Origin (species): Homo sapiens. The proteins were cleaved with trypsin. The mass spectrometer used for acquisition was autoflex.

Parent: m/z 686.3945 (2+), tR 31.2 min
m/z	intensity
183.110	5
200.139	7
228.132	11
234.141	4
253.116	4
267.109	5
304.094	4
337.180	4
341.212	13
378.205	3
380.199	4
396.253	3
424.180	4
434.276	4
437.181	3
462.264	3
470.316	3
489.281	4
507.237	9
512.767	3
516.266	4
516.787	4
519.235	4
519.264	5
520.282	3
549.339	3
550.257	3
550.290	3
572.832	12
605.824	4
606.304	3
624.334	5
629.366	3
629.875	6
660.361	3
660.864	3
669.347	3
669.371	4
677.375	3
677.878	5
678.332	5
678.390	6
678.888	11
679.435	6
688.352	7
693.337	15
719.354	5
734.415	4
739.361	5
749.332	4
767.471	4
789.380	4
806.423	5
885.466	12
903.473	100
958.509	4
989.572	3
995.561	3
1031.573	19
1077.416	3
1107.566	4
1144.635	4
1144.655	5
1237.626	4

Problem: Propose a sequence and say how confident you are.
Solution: NLLKPISVEGSSK
Match probability: 0.99
Also possible: nothing close

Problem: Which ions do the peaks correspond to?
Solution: 200.139: a2, 228.132: b2, 234.141: y2, 341.212: b3, 378.205: y4, 489.281: b9-NH3^2, 507.237: y5, 549.339: b5-NH3, 572.832: y11^2, 606.304: y6, 629.366: y12^2, 677.375: precursor-H2O^2, 677.878: precursor-NH3^2, 679.435: b6, 693.337: y7, 789.380: y8-NH3, 806.423: y8, 885.466: y9-H2O, 903.473: y9, 1031.573: y10, 1144.655: y11

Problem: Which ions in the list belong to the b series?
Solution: b2, b3 and b6.

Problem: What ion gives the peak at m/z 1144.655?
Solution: m/z 1144.655 is due to y11, that is, the last 11 residues (LKPISVEGSSK), charge 1+.

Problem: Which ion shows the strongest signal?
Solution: The signal at m/z 903.473 corresponds to y9, namely the last 9 residues (PISVEGSSK), charge 1+.